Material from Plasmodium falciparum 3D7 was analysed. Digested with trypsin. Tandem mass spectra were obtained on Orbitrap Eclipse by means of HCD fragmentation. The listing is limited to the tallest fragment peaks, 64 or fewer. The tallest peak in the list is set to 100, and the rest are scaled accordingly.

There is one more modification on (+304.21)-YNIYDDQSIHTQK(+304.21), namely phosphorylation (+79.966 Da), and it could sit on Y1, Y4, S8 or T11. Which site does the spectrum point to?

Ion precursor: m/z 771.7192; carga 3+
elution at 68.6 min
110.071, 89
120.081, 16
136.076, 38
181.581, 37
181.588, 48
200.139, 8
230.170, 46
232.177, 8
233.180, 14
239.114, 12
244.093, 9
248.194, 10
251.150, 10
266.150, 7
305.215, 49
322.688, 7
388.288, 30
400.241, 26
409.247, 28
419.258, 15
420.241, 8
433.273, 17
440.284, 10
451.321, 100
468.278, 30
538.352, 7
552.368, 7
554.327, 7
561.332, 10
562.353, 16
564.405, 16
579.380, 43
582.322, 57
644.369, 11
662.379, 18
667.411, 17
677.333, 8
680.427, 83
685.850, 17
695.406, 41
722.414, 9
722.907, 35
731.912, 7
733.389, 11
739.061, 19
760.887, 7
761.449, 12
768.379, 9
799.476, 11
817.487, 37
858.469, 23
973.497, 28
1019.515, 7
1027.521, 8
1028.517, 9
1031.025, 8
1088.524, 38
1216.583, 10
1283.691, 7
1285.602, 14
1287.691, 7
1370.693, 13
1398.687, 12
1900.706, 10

Result: site S8, (+304.21)-YNIYDDQS(+79.97)IHTQK(+304.21). The evidence from y4++ at 409.247, y3 at 680.427 and y4 at 817.487 fits S8 and not T11. Ion(s) b4 at 858.469, b5 at 973.497 and b6 at 1088.524: match for S8, no match for Y4. S8 accounts for b2 at 582.322, b3 at 695.406 and b6 at 1088.524, which Y1 cannot do.

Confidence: secure, 99%
Assigned peaks:
mz,ion
110.07,imm(H)
136.08,imm(Y)
239.11,internal-HT
244.09,internal-DQ
251.15,internal-IH
305.22,intact tag
400.24,y4-H2O++
409.25,y4++
440.28,a1
451.32,y1
468.28,b1
554.33,a2
562.35,y2-NH3
579.38,y2
582.32,b2
667.41,a3
680.43,y3
695.41,b3
739.06,precursor-H3PO4+++
760.89,y10-H3PO4++
768.38,b10-H3PO4++
799.48,y4-H2O
817.49,y4
858.47,b4
973.50,b5
1088.52,b6
1216.58,b7
1285.60,b8-H3PO4
1398.69,b9-H3PO4